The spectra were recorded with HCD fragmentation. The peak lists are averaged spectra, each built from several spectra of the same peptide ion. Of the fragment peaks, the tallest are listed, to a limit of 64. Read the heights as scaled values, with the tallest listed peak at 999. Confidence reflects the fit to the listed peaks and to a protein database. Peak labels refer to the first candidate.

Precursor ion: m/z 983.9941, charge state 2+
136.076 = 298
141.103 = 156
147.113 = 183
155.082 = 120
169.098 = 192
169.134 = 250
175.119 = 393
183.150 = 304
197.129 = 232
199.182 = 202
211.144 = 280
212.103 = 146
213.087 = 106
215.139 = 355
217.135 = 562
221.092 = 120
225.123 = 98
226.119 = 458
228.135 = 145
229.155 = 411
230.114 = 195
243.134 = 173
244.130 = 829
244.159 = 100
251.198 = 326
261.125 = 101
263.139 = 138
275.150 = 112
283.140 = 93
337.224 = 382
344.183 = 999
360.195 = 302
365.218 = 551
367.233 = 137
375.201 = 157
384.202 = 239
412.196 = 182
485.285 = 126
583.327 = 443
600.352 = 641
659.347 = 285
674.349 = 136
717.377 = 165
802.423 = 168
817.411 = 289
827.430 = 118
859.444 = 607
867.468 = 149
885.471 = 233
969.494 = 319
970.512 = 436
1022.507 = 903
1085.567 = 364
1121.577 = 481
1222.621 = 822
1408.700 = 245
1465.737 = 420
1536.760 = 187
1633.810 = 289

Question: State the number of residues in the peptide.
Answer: Peptide length = 18 residues.

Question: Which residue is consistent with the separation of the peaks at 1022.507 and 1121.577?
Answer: Difference 99.070, in line with valine (V) (residue mass 99.068).

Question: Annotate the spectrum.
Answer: 175.119: y1+ +R; 375.201: y3+ +AE; 802.423: y7+; 859.444: y8+ +G; 1022.507: y9+ +Y; 1121.577: y10+ +V; 1408.700: y12+ +WT; 1465.737: y13+ +G; 1536.760: y14+ +A; 1633.810: y15+ +P; 817.411: y15++; 221.092: b2+ +YG; 226.119: PAG internal; 412.196: PAGW internal; 136.076: immonium Y

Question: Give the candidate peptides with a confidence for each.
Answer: YGLPAGWTVYGGAWIAER
Reliability: 99%

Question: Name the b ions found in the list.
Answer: b2.

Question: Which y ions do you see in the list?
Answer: y1, y3, y7, y8, y9, y10, y12, y13, y14 and y15.

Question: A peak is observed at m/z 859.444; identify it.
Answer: m/z 859.444 = y8+; the last 8 residues (GGAWIAER), charge 1+.